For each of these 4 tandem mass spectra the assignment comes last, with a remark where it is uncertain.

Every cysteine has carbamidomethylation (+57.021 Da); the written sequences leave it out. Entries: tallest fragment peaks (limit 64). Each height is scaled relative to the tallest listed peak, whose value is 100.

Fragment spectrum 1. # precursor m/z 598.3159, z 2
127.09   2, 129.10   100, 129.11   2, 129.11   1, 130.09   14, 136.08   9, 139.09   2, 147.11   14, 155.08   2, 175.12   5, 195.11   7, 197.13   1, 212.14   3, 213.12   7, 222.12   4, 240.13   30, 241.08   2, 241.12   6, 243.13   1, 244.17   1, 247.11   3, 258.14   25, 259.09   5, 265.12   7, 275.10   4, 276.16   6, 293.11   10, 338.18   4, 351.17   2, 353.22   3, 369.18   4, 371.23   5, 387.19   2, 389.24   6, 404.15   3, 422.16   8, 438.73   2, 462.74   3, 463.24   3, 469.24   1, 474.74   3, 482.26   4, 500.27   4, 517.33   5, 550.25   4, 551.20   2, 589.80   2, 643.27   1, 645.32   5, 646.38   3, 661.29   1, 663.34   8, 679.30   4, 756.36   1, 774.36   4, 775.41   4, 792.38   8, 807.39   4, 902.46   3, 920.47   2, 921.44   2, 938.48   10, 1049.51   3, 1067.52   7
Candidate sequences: {"KEYEEKIEK": 0.99}
Mods: none; Elemental formula: C53H86N12O19; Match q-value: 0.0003; Order taken from the database: Y3-E4
Interpreted peaks: 129.10: y1-H2O | 240.13: b2-H2O | 258.14: b2 | 130.09: y1-NH3 | 147.11: y1 | 938.48: y7 | 293.11: int EY | 136.08: imm. Y | 422.16: int EYE | 265.12: int EY-CO | 1067.52: y8 | 389.24: y3 | 276.16: y2 | 241.12: b2-NH3 | 517.33: y4 | 371.23: y3-H2O | 259.09: int EE | 369.18: int EEK-H2O | 500.27: int EEKI | 275.10: int EY-H2O | 550.25: b4 | 679.30: b5 | 807.39: b6 | 646.38: y5 | 1049.51: b8 | 404.15: int EYE-H2O | 902.46: b7-H2O | 241.08: int EE-H2O | 551.20: int EYEE | 387.19: int EEK | 920.47: b7 | 589.80: precursor-NH3(2+) | 661.29: b5-H2O | 243.13: int IE

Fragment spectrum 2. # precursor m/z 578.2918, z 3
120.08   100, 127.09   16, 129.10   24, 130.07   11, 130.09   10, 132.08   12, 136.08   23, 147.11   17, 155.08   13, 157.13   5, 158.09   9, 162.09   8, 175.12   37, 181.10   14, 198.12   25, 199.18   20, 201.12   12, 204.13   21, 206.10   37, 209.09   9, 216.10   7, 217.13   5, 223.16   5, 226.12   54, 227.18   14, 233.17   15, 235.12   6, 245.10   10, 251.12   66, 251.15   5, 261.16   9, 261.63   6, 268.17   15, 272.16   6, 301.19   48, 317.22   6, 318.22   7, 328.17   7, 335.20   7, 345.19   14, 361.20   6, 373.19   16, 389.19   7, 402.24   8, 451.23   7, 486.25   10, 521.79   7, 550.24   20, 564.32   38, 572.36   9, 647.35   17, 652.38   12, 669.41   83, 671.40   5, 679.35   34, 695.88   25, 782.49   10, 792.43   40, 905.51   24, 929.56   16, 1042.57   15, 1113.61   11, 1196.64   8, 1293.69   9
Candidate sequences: {"MFPPM[+15.9949]AHILDLFER": 0.70, "M[+15.9949]FPPMAHILDLFER": 0.30}
Interpreted peaks for the leading candidate: 120.08: imm. F | 251.12: a2 | 226.12: y3(2+) | 792.43: y6 | 564.32: y4 | 175.12: y1 | 679.35: y5 | 905.51: y7 | 550.24: int PPM[+15.9949]AH | 1042.57: y8 | 1113.61: y9 | 158.09: y1-NH3 | 1293.69: y11-CH4SO | 1196.64: y10-CH4SO | 521.79: y8(2+) | 451.23: y3

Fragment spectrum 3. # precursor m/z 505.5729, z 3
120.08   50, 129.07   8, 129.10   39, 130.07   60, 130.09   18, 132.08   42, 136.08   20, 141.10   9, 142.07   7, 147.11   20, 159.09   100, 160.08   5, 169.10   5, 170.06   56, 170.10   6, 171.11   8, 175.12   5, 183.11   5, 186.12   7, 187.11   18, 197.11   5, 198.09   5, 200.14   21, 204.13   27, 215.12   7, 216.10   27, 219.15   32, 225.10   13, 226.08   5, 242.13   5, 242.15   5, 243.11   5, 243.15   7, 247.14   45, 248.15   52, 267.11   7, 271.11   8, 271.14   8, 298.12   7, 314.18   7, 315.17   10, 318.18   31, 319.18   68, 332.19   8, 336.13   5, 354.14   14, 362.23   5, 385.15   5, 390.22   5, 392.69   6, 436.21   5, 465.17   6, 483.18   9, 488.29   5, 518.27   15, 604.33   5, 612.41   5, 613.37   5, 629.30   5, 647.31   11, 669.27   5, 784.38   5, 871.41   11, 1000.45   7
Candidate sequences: {"WTNIESHEWQGK": 0.99}
Mods: none; Elemental formula: C68H95N19O21; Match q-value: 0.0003; Order taken from the database: W1-I4
Interpreted peaks: 159.09: imm. W | 129.10: y1-H2O | 204.13: y2 | 147.11: y1 | 130.09: y1-NH3 | 187.11: y2-NH3 | 518.27: y4 | 354.14: int ESH | 871.41: y7 | 647.31: y5 | 315.17: y3-NH3 | 332.19: y3 | 1000.45: y8 | 314.18: y3-H2O | 186.12: y2-H2O | 392.69: y6(2+) | 436.21: y7(2+) | 784.38: y6 | 629.30: y5-H2O | 385.15: b3-NH3 | 336.13: int ESH-H2O

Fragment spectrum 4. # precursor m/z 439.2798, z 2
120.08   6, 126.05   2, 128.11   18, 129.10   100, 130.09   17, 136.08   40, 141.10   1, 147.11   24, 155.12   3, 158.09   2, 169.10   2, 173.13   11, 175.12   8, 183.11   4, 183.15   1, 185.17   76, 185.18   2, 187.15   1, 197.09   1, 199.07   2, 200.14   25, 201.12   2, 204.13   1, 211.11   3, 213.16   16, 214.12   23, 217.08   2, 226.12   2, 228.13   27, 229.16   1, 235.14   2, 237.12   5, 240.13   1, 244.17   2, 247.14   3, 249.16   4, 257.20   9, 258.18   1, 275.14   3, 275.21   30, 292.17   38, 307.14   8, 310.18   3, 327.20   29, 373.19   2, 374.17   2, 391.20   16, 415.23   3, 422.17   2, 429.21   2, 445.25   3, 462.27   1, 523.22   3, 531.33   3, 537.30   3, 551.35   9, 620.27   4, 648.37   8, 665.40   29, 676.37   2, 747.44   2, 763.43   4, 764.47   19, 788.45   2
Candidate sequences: {"IVNLYKK": 0.95}
Mods: none; Elemental formula: C42H72N10O10; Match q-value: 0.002; Order taken from the database: L4-Y5
Interpreted peaks: 129.10: y1-H2O | 185.17: a2 | 136.08: imm. Y | 292.17: int YK | 275.21: y2 | 327.20: b3 | 665.40: y5 | 228.13: int NL | 200.14: int NL-CO | 147.11: y1 | 214.12: int VN | 764.47: y6 | 130.09: y1-NH3 | 213.16: b2 | 391.20: int NLY | 257.20: y2-H2O | 551.35: y4 | 648.37: y5-NH3 | 310.18: b3-NH3 | 747.44: y6-NH3 | 258.18: y2-NH3

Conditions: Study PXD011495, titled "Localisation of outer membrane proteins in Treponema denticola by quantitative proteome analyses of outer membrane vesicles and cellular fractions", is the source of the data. Sample from Treponema denticola ATCC 35405. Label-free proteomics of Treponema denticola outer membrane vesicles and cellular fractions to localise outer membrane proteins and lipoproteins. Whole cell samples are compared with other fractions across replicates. Conditions of this sample: strain: ATCC 35405. The digestion used trypsin. These are HCD spectra acquired on Q Exactive.